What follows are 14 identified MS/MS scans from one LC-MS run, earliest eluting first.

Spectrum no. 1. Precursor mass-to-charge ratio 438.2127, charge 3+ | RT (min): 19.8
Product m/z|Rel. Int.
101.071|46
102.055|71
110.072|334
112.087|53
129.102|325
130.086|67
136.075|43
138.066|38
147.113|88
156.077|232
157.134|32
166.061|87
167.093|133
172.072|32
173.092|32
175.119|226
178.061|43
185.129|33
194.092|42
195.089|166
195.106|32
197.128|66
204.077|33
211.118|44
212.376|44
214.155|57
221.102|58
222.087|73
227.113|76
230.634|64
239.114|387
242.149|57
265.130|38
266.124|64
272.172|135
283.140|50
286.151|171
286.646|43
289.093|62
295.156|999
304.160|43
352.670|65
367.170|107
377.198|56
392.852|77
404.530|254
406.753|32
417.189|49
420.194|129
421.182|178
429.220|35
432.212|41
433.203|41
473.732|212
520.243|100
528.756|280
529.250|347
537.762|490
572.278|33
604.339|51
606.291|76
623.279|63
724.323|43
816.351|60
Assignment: THQIEDERER
Estimated confidence: 99%
Modified residues: none; Theoretical neutral mass: 1311.6167 Da; Bonds covered: 9 of 9; Taxon: Mus musculus; Neutral mass: 1311.616 Da; Order not fixed by the main ion series: none
Matched peaks:
- 295.156: y_4++
- 537.762: y_8++
- 239.114: b_2
- 529.250: y_8-NH3++
- 110.072: H immonium
- 528.756: y_8-H2O++
- 404.530: y_9+++
- 175.119: y_1
- 473.732: y_7++
- 286.151: y_2-H2O
- 367.170: b_3
- 606.291: y_9++
- 102.055: E immonium
- 352.670: y_5++
- 266.124: int. HQ
- 230.634: y_3++
- 816.351: y_6-NH3
- 221.102: b_2-H2O
- 242.149: int. QI
- 214.155: int. QI-CO
- 112.087: R-NH3 immonium
- 417.189: y_6++
- 101.071: Q immonium
- 211.118: a_2
- 286.646: y_4-NH3++
- 724.323: b_6
- 304.160: y_2
- 432.212: precursor-H2O+++
- 572.278: y_4-NH3

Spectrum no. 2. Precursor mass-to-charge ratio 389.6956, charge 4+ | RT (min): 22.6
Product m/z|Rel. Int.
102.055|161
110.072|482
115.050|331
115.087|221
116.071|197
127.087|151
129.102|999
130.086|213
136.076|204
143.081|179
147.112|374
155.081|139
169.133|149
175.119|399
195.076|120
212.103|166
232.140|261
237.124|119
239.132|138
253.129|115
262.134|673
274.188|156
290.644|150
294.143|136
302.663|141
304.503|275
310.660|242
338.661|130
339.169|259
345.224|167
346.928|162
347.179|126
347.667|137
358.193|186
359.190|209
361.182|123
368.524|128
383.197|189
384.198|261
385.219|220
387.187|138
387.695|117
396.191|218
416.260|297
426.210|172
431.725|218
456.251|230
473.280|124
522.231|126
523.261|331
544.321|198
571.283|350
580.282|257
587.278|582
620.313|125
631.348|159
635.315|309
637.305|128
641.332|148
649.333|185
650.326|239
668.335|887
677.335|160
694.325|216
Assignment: GGGPGPRDPPPGETHK
Estimated confidence: 90%
Modified residues: none; Theoretical neutral mass: 1554.7539 Da; Bonds covered: 8 of 15; Taxon: Mus musculus; Neutral mass: 1554.753 Da; Order not fixed by the main ion series: P4-D8, G12-E13, T14-H15
Matched peaks:
- 129.102: y_1-H2O
- 668.335: y_6
- 110.072: H immonium
- 147.112: y_1
- 571.283: y_5
- 115.050: b_2
- 523.261: int. PGPRD
- 635.315: y_12-H2O++
- 650.326: y_6-H2O
- 385.219: y_3
- 431.725: y_8++
- 396.191: b_9++
- 694.325: b_8
- 130.086: y_1-NH3
- 383.197: y_7++
- 426.210: int. GPRD
- 212.103: int. GGP
- 346.928: y_13++++
- 102.055: E immonium
- 387.187: b_9-H2O++
- 347.667: b_8++
- 338.661: b_8-H2O++
- 522.231: int. PGETH
- 347.179: y_13++++ isotope
- 620.313: int. PGPRDP
- 361.182: y_14++++

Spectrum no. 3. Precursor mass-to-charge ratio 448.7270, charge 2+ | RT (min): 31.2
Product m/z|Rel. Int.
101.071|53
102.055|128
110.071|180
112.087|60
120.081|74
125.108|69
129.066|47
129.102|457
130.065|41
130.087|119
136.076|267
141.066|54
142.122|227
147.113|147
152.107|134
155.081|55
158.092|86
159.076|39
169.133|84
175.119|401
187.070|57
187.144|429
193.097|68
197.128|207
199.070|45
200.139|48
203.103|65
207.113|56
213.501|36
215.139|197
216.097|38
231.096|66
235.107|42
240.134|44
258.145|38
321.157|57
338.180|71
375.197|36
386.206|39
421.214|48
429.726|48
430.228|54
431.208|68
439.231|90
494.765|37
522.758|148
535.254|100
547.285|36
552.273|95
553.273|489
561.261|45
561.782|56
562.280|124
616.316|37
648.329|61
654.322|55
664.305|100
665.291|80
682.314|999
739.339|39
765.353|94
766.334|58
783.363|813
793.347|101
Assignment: LTENTYR
Estimated confidence: 99%
Modified residues: none; Theoretical neutral mass: 895.4399 Da; Bonds covered: 6 of 6; Taxon: Mus musculus; Neutral mass: 895.439 Da; Order not fixed by the main ion series: none
Matched peaks:
- 682.314: y_5
- 783.363: y_6
- 553.273: y_4
- 187.144: a_2
- 175.119: y_1
- 136.076: Y immonium
- 197.128: b_2-H2O
- 215.139: b_2
- 102.055: E immonium
- 664.305: y_5-H2O
- 765.353: y_6-H2O
- 439.231: y_3
- 158.092: y_1-NH3
- 665.291: y_5-NH3
- 338.180: y_2
- 231.096: int. TE
- 203.103: int. TE-CO
- 112.087: R-NH3 immonium
- 766.334: y_6-NH3
- 321.157: y_2-NH3
- 421.214: y_3-H2O
- 216.097: int. NT

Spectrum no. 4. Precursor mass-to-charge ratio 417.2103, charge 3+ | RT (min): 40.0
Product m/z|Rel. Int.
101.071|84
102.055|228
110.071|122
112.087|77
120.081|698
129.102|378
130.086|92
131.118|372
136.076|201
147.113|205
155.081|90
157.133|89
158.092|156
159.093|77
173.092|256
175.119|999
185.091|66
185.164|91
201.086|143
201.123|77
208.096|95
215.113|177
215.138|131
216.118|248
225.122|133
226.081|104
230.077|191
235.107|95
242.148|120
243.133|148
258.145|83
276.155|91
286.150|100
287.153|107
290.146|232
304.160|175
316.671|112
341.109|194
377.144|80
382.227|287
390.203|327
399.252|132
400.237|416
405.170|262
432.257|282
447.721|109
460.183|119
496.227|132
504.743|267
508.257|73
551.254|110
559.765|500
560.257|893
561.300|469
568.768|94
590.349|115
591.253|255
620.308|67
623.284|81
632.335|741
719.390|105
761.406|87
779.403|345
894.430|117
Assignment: LQNDFAEKER
Estimated confidence: 99%
Modified residues: none; Theoretical neutral mass: 1248.6099 Da; Bonds covered: 9 of 9; Taxon: Mus musculus; Neutral mass: 1248.609 Da; Order not fixed by the main ion series: none
Matched peaks:
- 175.119: y_1
- 560.257: y_9-NH3++
- 632.335: y_5
- 120.081: F immonium
- 559.765: y_9-H2O++
- 561.300: y_4
- 779.403: y_6
- 390.203: y_6++
- 432.257: y_3
- 504.743: y_8++
- 173.092: int. AE-CO
- 102.055: E immonium
- 230.077: int. ND
- 304.160: y_2
- 158.092: y_1-NH3
- 201.086: int. AE
- 225.122: b_2-NH3
- 496.227: y_8-NH3++
- 242.148: b_2
- 894.430: y_7
- 316.671: y_5++
- 447.721: y_7++
- 286.150: y_2-H2O
- 568.768: y_9++
- 101.071: Q immonium
- 258.145: int. EK
- 377.144: int. NDF
- 112.087: R-NH3 immonium

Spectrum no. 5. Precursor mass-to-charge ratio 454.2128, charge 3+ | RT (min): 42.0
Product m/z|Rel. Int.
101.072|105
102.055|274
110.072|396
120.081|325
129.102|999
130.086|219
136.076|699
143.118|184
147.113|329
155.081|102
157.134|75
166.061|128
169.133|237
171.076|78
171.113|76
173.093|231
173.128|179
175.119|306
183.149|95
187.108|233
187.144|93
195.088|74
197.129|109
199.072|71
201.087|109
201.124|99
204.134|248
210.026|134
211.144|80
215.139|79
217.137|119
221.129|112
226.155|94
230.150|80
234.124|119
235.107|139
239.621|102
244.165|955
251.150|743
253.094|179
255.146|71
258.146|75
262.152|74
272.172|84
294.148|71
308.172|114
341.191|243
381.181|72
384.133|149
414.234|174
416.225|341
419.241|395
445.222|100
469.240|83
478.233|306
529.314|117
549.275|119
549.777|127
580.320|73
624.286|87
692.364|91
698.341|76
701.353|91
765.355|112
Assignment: LMDHVGTEPSM[+15.9949]K
Estimated confidence: 90%
Modified residues: oxidation on M11; Theoretical neutral mass: 1359.6163 Da; Bonds covered: 5 of 11; Taxon: Mus musculus; Neutral mass: 1359.617 Da; Order not fixed by the main ion series: L1-V5, G6-E8
Matched peaks:
- 129.102: y_1-H2O
- 110.072: H immonium
- 147.113: y_1
- 478.233: y_4
- 102.055: E immonium
- 130.086: y_1-NH3
- 414.234: y_4-CH4SO
- 217.137: a_2
- 765.355: y_7
- 239.621: y_4++
- 230.150: y_2-CH4SO
- 381.181: y_3
- 294.148: y_2

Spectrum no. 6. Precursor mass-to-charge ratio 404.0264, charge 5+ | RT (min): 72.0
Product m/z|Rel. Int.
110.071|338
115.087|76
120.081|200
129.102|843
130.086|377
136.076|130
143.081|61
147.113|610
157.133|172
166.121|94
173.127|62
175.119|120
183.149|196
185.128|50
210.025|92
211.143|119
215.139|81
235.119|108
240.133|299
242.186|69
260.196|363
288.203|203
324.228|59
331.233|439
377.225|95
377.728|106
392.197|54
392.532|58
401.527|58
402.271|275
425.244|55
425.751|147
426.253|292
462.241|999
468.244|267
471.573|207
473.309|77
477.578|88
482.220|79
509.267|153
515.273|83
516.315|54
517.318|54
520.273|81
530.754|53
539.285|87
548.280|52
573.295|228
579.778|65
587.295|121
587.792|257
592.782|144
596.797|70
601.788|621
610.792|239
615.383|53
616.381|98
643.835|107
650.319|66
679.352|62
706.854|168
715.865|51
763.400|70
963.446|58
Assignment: EKPQQHSFTHPLLAAALK
Estimated confidence: 90%
Modified residues: none; Theoretical neutral mass: 2015.0952 Da; Bonds covered: 7 of 17; Taxon: Mus musculus; Neutral mass: 2015.096 Da; Order not fixed by the main ion series: E1-H10, P11-L12
Matched peaks:
- 129.102: y_1-H2O
- 601.788: b_10-H2O++
- 147.113: y_1
- 331.233: y_3
- 130.086: y_1-NH3
- 260.196: y_2
- 110.071: H immonium
- 240.133: b_2-H2O
- 402.271: y_4
- 610.792: b_10++
- 120.081: F immonium
- 183.149: int. PL-CO
- 157.133: int. LA-CO
- 706.854: b_12-H2O++
- 211.143: int. PL
- 235.119: int. HP
- 166.121: y_3++
- 477.578: b_12+++
- 515.273: b_13+++
- 473.309: y_5
- 115.087: int. AA-CO
- 763.400: b_13-H2O++
- 242.186: y_2-H2O
- 650.319: b_11-H2O++
- 143.081: int. AA
- 324.228: int. PLL
- 715.865: b_12++
- 185.128: int. LA

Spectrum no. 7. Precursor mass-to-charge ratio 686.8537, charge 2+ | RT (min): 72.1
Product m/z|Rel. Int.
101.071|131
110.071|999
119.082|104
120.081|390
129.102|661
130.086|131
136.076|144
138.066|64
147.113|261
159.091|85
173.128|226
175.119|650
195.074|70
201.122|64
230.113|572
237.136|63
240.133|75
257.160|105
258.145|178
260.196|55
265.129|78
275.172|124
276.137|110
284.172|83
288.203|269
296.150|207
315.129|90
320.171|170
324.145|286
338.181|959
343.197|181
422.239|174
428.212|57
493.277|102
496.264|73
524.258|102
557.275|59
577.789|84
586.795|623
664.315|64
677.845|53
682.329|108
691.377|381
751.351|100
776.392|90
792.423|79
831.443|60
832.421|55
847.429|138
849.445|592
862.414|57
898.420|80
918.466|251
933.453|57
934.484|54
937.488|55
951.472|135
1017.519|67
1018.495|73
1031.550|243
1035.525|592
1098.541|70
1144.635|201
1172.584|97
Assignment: TVHWGTPTAFQK
Estimated confidence: 99%
Modified residues: none; Theoretical neutral mass: 1371.6935 Da; Bonds covered: 9 of 11; Taxon: Mus musculus; Neutral mass: 1371.693 Da; Order not fixed by the main ion series: T1-V2, P7-T8
Matched peaks:
- 110.071: H immonium
- 338.181: b_3
- 129.102: y_1-H2O
- 586.795: y_10++
- 849.445: y_8
- 1035.525: y_9
- 120.081: F immonium
- 691.377: y_6
- 324.145: int. HW
- 147.113: y_1
- 173.128: a_2
- 296.150: int. HW-CO
- 258.145: y_2-NH3
- 422.239: y_3
- 320.171: b_3-H2O
- 951.472: b_9
- 130.086: y_1-NH3
- 101.071: Q immonium
- 275.172: y_2
- 682.329: b_6
- 257.160: y_2-H2O
- 524.258: b_4
- 493.277: y_4
- 1172.584: y_10
- 159.091: W immonium
- 577.789: y_10-H2O++
- 792.423: y_7
- 1018.495: y_9-NH3
- 496.264: a_4
- 1098.541: b_10
- 1017.519: y_9-H2O
- 664.315: b_6-H2O
- 201.122: b_2
- 237.136: int. VH
- 933.453: b_9-H2O
- 862.414: b_8-H2O
- 832.421: y_8-NH3
- 677.845: precursor-H2O++
Likely also present: TQILAASYELHK [z=2] - b_2 230.113, y_2 284.172, b_3 343.197, y_6 776.392, y_7 847.429, y_8 918.466, y_9 1031.550, y_10 1144.635

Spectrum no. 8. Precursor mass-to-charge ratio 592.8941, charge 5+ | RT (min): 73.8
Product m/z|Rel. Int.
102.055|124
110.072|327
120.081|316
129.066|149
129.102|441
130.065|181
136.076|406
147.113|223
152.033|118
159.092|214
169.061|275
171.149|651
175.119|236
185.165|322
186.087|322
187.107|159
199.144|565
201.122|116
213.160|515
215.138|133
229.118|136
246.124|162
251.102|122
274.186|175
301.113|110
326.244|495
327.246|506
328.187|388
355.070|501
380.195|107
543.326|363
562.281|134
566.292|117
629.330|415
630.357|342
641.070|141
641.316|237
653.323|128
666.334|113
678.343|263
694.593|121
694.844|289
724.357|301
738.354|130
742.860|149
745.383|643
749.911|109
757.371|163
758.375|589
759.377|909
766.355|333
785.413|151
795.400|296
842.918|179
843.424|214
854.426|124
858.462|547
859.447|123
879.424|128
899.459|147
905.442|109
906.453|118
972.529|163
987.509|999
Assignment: GQDVGRYQVSWSLEHKSAHAGTYEVR
Estimated confidence: 90%
Modified residues: none; Theoretical neutral mass: 2959.4325 Da; Bonds covered: 12 of 25; Taxon: Mus musculus; Neutral mass: 2959.434 Da; Order not fixed by the main ion series: G1-Q2, G5-W11, S12-L13, H15-S17, A18-H19, G21-T22, Y23-E24
Matched peaks:
- 136.076: Y immonium
- 110.072: H immonium
- 186.087: b_2
- 724.357: y_6
- 795.400: y_7
- 169.061: b_2-NH3
- 678.343: y_12++
- 175.119: y_1
- 159.092: W immonium
- 843.424: y_15++ isotope
- 842.918: y_15++
- 274.186: y_2
- 742.860: y_13++
- 562.281: y_15+++
- 653.323: b_17+++
- 854.426: y_22+++
- 102.055: E immonium
- 566.292: y_4
- 301.113: b_3
- 380.195: int. LEH
Likely also present: VVELDSPSALR [z=2] - b_2 199.144, b_3 328.187, y_5 543.326, y_6 630.357, y_7 745.383, y_8 858.462, y_9 987.509

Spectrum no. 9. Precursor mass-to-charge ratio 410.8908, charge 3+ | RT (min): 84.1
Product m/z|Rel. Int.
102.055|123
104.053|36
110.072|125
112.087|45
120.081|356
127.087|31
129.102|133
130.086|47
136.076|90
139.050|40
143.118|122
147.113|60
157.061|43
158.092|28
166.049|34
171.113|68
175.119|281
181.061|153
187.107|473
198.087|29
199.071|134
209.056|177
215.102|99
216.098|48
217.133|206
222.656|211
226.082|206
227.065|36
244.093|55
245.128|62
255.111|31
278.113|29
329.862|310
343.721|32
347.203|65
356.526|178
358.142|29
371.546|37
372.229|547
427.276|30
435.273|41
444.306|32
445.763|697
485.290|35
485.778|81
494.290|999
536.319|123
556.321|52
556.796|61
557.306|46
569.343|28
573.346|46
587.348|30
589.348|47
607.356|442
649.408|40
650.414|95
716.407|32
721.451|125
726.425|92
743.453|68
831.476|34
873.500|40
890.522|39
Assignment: ENPFGIEIRR
Estimated confidence: 99%
Modified residues: none; Theoretical neutral mass: 1229.6517 Da; Bonds covered: 7 of 9; Taxon: Mus musculus; Neutral mass: 1229.651 Da; Order not fixed by the main ion series: E1-N2, I8-R9
Matched peaks:
- 494.290: y_8++
- 445.763: y_7++
- 372.229: y_6++
- 120.081: F immonium
- 329.862: y_8+++
- 175.119: y_1
- 222.656: y_3++
- 217.133: int. PF-CO
- 226.082: b_2-H2O
- 102.055: a_1
- 143.118: int. GI-CO
- 726.425: y_6-NH3
- 485.778: y_8-NH3++
- 171.113: int. GI
- 743.453: y_6
- 245.128: int. PF
- 244.093: b_2
- 556.321: y_4-NH3
- 216.098: a_2
- 573.346: y_4
- 112.087: R-NH3 immonium
- 873.500: y_7-NH3
- 890.522: y_7
- 227.065: b_2-NH3
- 343.721: y_5++
- 444.306: y_3
- 427.276: y_3-NH3
- 158.092: y_1-NH3

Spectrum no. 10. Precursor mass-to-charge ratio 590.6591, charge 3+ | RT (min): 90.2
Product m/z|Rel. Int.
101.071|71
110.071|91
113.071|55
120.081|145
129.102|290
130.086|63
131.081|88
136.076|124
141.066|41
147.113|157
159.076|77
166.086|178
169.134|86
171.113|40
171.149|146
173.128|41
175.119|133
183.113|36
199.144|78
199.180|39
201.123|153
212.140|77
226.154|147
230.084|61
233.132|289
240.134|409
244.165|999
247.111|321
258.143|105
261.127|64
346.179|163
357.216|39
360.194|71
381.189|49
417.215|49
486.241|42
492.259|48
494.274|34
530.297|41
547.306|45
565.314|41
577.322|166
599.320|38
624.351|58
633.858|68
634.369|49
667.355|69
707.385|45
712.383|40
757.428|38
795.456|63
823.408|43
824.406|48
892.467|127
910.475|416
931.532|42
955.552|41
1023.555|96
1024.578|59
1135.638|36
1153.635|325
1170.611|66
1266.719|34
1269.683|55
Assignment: GTVVM[+15.9949]IPTFALHKDPK
Estimated confidence: 99%
Modified residues: oxidation on M5; Theoretical neutral mass: 1768.9546 Da; Bonds covered: 9 of 15; Taxon: Mus musculus; Neutral mass: 1768.955 Da; Order not fixed by the main ion series: G1-T2, P7-T8, F9-L11, H12-D14
Matched peaks:
- 244.165: y_2
- 240.134: b_3-H2O
- 1153.635: y_10
- 247.111: int. VM[+15.9949]
- 129.102: y_1-H2O
- 233.132: int. M[+15.9949]I-CO
- 577.322: y_10++
- 346.179: int. VVM[+15.9949]
- 147.113: y_1
- 201.123: int. TV
- 226.154: y_2-H2O
- 171.149: int. VV-CO
- 120.081: F immonium
- 258.143: b_3
- 110.071: H immonium
- 131.081: a_2
- 199.144: int. VV
- 159.076: b_2
- 360.194: int. VM[+15.9949]I
- 667.355: int. PTFALH
- 633.858: y_11++
- 261.127: int. M[+15.9949]I
- 130.086: y_1-NH3
- 624.351: y_5
- 417.215: int. PTFA
- 381.189: int. HKD
- 707.385: y_12++
- 486.241: b_5-H2O
- 955.552: y_8
- 141.066: b_2-H2O
- 173.128: int. TV-CO
- 530.297: int. PTFAL
- 357.216: b_4
- 599.320: b_6-H2O
- 183.113: int. TV-H2O
- 1135.638: y_10-H2O
- 494.274: int. LHKD
- 1266.719: y_11

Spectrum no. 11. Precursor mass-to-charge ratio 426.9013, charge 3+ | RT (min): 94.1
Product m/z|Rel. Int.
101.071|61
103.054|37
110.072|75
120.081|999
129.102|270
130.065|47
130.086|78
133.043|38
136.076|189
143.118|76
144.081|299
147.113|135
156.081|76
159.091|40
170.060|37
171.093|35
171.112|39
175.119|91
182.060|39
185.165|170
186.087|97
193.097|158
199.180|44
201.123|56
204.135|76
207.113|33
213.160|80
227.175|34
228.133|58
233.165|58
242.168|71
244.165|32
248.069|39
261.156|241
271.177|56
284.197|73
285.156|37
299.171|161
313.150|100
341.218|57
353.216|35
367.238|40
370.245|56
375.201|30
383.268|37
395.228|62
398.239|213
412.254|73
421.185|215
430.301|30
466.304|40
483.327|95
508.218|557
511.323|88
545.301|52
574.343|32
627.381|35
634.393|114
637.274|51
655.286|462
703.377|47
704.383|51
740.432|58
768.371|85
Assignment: LVQGILFSC[+57.0215]GGK
Estimated confidence: 99%
Modified residues: carbamidomethylation on C9; Theoretical neutral mass: 1277.6802 Da; Bonds covered: 10 of 11; Taxon: Mus musculus; Neutral mass: 1277.682 Da; Order not fixed by the main ion series: L1-V2
Matched peaks:
- 120.081: F immonium
- 508.218: y_5
- 655.286: y_6
- 129.102: y_1-H2O
- 261.156: y_3
- 421.185: y_4
- 398.239: b_4
- 185.165: a_2
- 299.171: int. QGI
- 147.113: y_1
- 186.087: int. QG
- 483.327: a_5
- 511.323: b_5
- 768.371: y_7
- 213.160: b_2
- 130.086: y_1-NH3
- 204.135: y_2
- 143.118: int. GI-CO
- 284.197: int. GIL
- 412.254: int. QGIL
- 101.071: Q immonium
- 228.133: int. VQ
- 341.218: b_3
- 370.245: a_4
- 637.274: y_6-H2O
- 199.180: int. IL-CO
- 248.069: int. SC[+57.0215]
- 171.112: int. GI
- 133.043: C(cam) immonium
- 285.156: int. VQG
- 227.175: int. IL

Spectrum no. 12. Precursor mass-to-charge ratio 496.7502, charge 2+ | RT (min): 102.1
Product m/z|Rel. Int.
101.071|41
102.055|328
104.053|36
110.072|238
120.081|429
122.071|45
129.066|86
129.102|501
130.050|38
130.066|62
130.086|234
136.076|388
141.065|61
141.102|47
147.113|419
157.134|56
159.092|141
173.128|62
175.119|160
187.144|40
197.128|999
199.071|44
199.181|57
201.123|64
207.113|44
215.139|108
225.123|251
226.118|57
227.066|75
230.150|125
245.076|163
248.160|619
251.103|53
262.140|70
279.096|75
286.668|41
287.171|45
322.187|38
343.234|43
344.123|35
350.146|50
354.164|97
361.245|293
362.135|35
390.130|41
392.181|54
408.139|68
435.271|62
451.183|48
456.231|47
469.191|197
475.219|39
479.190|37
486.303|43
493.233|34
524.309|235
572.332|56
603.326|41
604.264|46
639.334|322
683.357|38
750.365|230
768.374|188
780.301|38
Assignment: [-17.0265]-QLEDYLTK
Estimated confidence: 99%
Modified residues: cyclisation to pyroglutamate on the N-terminus; Theoretical neutral mass: 991.4862 Da; Bonds covered: 6 of 7; Taxon: Mus musculus; Neutral mass: 991.486 Da; Order not fixed by the main ion series: Q1-L2
Matched peaks:
- 197.128: a_2
- 248.160: y_2
- 129.102: y_1-H2O
- 147.113: y_1
- 136.076: Y immonium
- 102.055: E immonium
- 639.334: y_5
- 361.245: y_3
- 225.123: b_2
- 524.309: y_4
- 130.086: y_1-NH3
- 750.365: y_6-H2O
- 469.191: b_4
- 768.374: y_6
- 245.076: int. ED
- 230.150: y_2-H2O
- 215.139: int. LT
- 354.164: b_3
- 227.066: int. ED-H2O
- 279.096: int. DY
- 408.139: int. EDY
- 392.181: int. DYL
- 251.103: int. DY-CO
- 451.183: b_4-H2O
- 207.113: b_2-H2O
- 343.234: y_3-H2O
- 390.130: int. EDY-H2O
- 101.071: Q immonium
- 187.144: int. LT-CO

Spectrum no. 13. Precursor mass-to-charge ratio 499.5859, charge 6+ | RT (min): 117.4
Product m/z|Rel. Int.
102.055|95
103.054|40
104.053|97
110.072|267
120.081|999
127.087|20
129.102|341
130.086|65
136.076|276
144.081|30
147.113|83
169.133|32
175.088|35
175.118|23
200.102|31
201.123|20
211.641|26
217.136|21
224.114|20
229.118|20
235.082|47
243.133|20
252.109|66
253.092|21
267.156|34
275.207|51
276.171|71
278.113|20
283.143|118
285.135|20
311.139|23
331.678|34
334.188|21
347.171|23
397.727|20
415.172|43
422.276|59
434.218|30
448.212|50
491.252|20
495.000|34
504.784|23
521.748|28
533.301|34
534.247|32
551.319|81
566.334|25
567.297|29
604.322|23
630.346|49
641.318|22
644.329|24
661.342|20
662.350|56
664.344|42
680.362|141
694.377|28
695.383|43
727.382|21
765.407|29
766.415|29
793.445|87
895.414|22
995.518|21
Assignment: FYNHPVHFVFHDTKLDAMLEEFKK
Estimated confidence: 90%
Modified residues: none; Theoretical neutral mass: 2991.4742 Da; Bonds covered: 10 of 23; Taxon: Mus musculus; Neutral mass: 2991.472 Da; Order not fixed by the main ion series: F1-Y2, N3-H7, V9-D16, A17-M18
Matched peaks:
- 120.081: F immonium
- 129.102: y_1-H2O
- 136.076: Y immonium
- 110.072: H immonium
- 680.362: y_5
- 283.143: a_2
- 104.053: M immonium
- 102.055: E immonium
- 793.445: y_6
- 147.113: y_1
- 551.319: y_4
- 276.171: int. FK
- 252.109: int. NH
- 130.086: y_1-NH3
- 422.276: y_3
- 662.350: y_5-H2O
- 275.207: y_2
- 448.212: b_7++
- 415.172: int. YNH
- 267.156: y_4-H2O++
- 331.678: y_5-H2O++
- 521.748: b_8++
- 211.641: y_3++
- 311.139: b_2
- 895.414: b_7
- 334.188: int. HPV
- 253.092: int. HD
- 995.518: y_8
- 224.114: int. NH-CO
- 285.135: int. HF
- 243.133: int. LE
- 201.123: int. LD-CO
- 229.118: int. LD
- 278.113: int. YN

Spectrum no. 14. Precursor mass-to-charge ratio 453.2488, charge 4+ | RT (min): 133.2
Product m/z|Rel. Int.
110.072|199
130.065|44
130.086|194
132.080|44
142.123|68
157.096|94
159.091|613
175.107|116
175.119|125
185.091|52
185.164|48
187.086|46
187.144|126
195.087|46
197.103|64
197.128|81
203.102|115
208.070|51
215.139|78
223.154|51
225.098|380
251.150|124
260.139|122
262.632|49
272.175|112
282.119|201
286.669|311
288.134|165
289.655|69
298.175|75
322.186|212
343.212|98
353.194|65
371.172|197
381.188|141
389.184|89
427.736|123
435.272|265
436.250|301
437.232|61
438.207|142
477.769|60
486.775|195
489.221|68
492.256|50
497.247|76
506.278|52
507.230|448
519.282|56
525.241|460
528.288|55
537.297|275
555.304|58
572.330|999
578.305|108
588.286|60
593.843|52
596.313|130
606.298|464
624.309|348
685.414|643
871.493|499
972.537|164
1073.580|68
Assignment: SHGVGSVITTWIHIFR
Estimated confidence: 99%
Modified residues: none; Theoretical neutral mass: 1808.9686 Da; Bonds covered: 14 of 15; Taxon: Mus musculus; Neutral mass: 1808.966 Da; Order not fixed by the main ion series: S1-H2
Matched peaks:
- 572.330: y_4
- 685.414: y_5
- 159.091: W immonium
- 871.493: y_6
- 606.298: b_7-H2O
- 525.241: b_6
- 507.230: b_6-H2O
- 225.098: b_2
- 624.309: b_7
- 286.669: y_4++
- 436.250: y_6++
- 537.297: y_8++
- 435.272: y_3
- 322.186: y_2
- 282.119: b_3
- 110.072: H immonium
- 371.172: int. TTW-H2O
- 486.775: y_7++
- 288.134: int. TW
- 972.537: y_7
- 438.207: b_5
- 381.188: b_4
- 596.313: a_7
- 187.144: int. IT-CO
- 175.119: y_1
- 251.150: int. IH
- 427.736: y_6-NH3++
- 260.139: int. TW-CO
- 175.107: int. TT-CO
- 203.102: int. TT
- 343.212: y_5++
- 157.096: int. GV
- 389.184: int. TTW
- 197.128: int. IT-H2O
- 215.139: int. IT
- 497.247: a_6
- 1073.580: y_8
- 353.194: a_4
- 197.103: a_2
- 437.232: int. WIH
- 477.769: y_7-H2O++
- 555.304: y_4-NH3
- 528.288: y_8-H2O++
- 593.843: y_9++
- 185.091: int. TT-H2O
- 223.154: int. IH-CO
- 195.087: int. HG

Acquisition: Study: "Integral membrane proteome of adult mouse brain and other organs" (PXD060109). Taxonomy: Mus musculus. Sample details: genotype: wild type; material: intestine; extract: integral membrane fraction (carbonate-extracted); time: adult. Proteolysis: trypsin.